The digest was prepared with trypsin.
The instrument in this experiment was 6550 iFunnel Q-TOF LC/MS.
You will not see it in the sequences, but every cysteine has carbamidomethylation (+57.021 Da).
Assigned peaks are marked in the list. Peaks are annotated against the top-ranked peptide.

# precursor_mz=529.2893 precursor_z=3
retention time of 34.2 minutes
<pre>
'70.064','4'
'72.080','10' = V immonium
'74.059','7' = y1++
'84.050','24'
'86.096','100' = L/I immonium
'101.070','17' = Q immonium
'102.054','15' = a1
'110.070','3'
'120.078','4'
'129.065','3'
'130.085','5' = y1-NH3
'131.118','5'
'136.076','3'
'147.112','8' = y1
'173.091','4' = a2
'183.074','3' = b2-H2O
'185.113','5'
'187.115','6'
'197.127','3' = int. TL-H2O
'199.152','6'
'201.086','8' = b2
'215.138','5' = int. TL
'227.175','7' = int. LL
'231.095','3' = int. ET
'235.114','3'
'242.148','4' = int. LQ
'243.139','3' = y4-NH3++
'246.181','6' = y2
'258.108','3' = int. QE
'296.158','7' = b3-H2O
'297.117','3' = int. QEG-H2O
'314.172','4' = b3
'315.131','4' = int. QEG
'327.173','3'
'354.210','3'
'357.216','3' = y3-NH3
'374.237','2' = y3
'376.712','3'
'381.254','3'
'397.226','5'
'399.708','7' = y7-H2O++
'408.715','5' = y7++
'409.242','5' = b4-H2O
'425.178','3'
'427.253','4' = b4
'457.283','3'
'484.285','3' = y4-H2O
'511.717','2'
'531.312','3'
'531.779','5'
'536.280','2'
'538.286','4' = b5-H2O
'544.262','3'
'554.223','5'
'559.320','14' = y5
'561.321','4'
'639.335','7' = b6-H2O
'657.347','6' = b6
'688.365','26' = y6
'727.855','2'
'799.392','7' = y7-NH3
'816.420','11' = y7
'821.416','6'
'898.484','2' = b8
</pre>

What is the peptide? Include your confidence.
EALLETLQEGQQVK - strong, 90%